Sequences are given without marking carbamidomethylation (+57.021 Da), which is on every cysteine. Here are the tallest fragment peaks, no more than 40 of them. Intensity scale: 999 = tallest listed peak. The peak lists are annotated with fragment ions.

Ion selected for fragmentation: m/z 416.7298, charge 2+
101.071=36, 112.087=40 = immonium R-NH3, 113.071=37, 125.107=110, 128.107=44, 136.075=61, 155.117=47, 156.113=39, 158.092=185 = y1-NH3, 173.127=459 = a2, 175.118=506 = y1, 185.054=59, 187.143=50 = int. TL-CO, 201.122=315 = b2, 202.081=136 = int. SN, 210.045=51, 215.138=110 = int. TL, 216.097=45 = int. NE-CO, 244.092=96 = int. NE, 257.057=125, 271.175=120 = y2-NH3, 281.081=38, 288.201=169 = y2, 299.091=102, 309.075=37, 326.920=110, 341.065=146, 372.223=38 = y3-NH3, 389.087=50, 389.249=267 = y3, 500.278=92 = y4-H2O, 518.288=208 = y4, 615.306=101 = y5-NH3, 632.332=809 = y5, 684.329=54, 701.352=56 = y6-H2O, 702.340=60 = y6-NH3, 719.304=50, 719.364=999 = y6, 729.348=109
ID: LSNETLR
Confidence: secure
Modifications: none
Elemental formula: C34H61N11O13
Monoisotopic mass: 831.4450 Da
Mass error: +0.0 ppm
Backbone bonds with an ion: 6 of 6
From protein: Hexokinase (Bm4678, A0A0K0JFP3)
Species: Brugia malayi
Measured neutral mass: 831.445 Da
Residues whose order the peaks leave open: none

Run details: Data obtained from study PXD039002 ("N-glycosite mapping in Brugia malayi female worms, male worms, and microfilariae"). The material is from Brugia malayi. The sample: material: whole worms; time: adult female; treatment: PNGase F deglycosylation in 18O water; extract: total tryptic peptides (no enrichment). Peptides were produced with trypsin as the protease. Run on Q Exactive, fragmented with HCD.